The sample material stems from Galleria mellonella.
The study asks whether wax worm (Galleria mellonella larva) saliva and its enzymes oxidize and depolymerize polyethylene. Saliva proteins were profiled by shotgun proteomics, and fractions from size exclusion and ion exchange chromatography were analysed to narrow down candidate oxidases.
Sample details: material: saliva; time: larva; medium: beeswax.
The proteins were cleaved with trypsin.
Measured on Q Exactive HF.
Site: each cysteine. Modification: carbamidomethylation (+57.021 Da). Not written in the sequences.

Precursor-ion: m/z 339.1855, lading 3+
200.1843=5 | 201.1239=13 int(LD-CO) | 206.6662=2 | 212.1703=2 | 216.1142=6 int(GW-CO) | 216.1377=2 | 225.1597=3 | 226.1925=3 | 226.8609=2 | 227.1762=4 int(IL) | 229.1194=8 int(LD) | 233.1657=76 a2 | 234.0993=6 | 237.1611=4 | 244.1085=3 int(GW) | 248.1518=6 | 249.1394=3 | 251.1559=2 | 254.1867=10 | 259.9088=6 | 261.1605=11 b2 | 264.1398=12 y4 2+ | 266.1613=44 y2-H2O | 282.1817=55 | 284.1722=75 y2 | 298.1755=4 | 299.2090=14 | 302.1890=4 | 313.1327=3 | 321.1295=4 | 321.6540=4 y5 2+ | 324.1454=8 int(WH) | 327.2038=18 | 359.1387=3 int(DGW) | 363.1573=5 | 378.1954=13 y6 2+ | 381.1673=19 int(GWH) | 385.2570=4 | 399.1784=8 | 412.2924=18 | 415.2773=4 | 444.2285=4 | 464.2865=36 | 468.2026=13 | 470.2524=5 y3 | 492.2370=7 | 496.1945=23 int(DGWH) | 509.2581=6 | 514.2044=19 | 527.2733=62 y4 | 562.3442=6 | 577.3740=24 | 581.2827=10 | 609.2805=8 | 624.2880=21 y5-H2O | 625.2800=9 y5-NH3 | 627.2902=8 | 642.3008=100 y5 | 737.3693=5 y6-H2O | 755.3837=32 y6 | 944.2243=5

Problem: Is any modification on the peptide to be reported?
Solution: Nope.

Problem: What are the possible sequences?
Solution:
1. FILDGWHK - very high

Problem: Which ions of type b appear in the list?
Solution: b2.

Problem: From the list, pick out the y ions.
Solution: y2, y3, y4, y5 and y6.

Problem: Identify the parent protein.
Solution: Hydroxyacyl-coenzyme A dehydrogenase, mitochondrial (LOC113516008, A0A6J1WUQ0), residues 266 to 273.